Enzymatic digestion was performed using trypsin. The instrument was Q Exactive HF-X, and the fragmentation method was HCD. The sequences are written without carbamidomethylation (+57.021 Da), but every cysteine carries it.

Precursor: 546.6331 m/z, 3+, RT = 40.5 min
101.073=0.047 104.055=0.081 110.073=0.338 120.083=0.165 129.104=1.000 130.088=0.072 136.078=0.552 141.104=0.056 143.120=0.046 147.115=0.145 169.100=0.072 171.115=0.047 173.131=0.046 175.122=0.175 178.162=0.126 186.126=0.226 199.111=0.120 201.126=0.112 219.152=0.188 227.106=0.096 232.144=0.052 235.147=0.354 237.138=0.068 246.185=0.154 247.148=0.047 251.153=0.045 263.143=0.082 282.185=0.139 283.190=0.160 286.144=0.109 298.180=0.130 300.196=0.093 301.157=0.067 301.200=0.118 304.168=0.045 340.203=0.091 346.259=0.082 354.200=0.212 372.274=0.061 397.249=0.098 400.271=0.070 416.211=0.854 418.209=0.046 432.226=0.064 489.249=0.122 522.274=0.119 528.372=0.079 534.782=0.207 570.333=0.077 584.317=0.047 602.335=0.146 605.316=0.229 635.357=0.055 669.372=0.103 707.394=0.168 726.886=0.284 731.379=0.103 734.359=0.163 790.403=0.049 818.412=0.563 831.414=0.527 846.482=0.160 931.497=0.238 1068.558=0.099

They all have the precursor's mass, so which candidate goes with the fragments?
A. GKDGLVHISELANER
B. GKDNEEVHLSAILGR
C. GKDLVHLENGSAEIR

A, peptide GKDGLVHISELANER. Totals of matched b and y ions: 17 for A, 6 for B and 5 for C.

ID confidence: 99%
Ions assigned:
110.07 → Imm-H
169.10 → b_2-NH3
175.12 → y_1
186.13 → b_2
286.14 → internal DGL
301.16 → b_3
304.17 → y_2
354.20 → b_7(2+)
418.21 → y_3
489.25 → y_4
534.78 → y_9(2+)
570.33 → b_6
584.32 → y_10(2+)
602.34 → y_5
669.37 → y_12(2+)
707.39 → b_7
726.89 → y_13(2+)
731.38 → y_6
818.41 → y_7
931.50 → y_8
1068.56 → y_9